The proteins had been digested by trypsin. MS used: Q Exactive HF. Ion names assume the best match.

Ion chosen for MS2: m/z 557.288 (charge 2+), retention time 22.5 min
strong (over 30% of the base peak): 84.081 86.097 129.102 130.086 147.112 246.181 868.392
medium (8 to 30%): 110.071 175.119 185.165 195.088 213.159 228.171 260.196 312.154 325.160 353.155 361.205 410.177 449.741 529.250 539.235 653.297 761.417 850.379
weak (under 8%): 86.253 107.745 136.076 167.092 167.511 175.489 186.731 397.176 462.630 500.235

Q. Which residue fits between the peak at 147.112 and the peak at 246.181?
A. A residue mass of 99.068, that of valine (V), matches the observed gap of 99.069.

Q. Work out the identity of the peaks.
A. 147.112: y1, 246.181: y2, 361.205: y3, 761.417: y7, 449.741: y8²⁺, 353.155: b4, 410.177: b5, 868.392: b9, 129.102: y1-H2O, 130.086: y1-NH3, 228.171: y2-H2O, 539.235: b6-H2O, 850.379: b9-H2O, 325.160: a4, 167.092: int GH-CO, 195.088: int GH, 312.154: int PVD, 84.081: imm. K-NH3, 110.071: imm. H

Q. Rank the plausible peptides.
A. TGGHGFPVDVK
How sure: 0.99
Lower-ranked matches: none in contention

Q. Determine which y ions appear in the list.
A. y1, y2, y3, y7 and y8.

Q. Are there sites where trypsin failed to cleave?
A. Zero.

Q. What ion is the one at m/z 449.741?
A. Assignment for m/z 449.741: y8²⁺, i.e. the last 8 residues (HGFPVDVK), charge 2+.

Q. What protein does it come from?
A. Peroxisomal hydratase-dehydrogenase-epimerase (ASPBRDRAFT_36029, A0A1L9UYQ0), residues 547 to 557.